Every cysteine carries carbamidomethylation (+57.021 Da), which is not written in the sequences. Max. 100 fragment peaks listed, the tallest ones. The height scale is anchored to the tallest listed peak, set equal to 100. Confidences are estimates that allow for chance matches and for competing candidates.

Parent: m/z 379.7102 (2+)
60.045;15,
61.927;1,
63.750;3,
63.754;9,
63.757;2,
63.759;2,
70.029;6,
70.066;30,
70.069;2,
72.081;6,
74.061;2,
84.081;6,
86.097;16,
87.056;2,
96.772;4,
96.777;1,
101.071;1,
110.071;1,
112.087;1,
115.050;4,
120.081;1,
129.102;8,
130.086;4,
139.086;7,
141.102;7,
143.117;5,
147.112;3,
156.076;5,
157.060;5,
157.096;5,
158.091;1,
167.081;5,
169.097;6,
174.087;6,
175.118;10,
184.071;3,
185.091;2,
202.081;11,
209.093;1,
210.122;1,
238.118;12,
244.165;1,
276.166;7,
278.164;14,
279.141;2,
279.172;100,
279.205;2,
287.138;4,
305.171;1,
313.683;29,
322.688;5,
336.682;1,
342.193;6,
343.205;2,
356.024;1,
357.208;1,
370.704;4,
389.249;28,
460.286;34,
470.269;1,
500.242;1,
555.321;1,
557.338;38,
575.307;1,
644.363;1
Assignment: GGSPALTR (very strong)
Mass error: -3.2 ppm | Share of listed intensity explained: 74% | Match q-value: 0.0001 | Order not shown by the fragments: none
Marked peaks: imm(S) (60.045); imm(P) (70.066); imm(T) (74.061); imm(L/I) (86.097); a2+ (87.056); imm(R-NH3) (112.087); b2+ (115.050); int(PA-CO) (141.102); int(SP-CO) (157.096); y1-NH3+ (158.091); int(SP-H2O) (167.081); int(PA) (169.097); a3+ (174.087); y1+ (175.118); b3-H2O+ (184.071); int(SP) (185.091); b3+ (202.081); y2+ (276.166); y5++ (279.172); y6-H2O++ (313.683); y6++ (322.688); y7-H2O++ (342.193); p-H2O++ (370.704); y3+ (389.249); y4+ (460.286); y5+ (557.338); y6+ (644.363)

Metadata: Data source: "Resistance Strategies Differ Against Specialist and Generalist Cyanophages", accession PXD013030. Sample details: organism: Synechococcus; treatment: cyanophage infection. The proteins underwent trypsin digestion. Note that the data were acquired on Q Exactive with HCD fragmentation.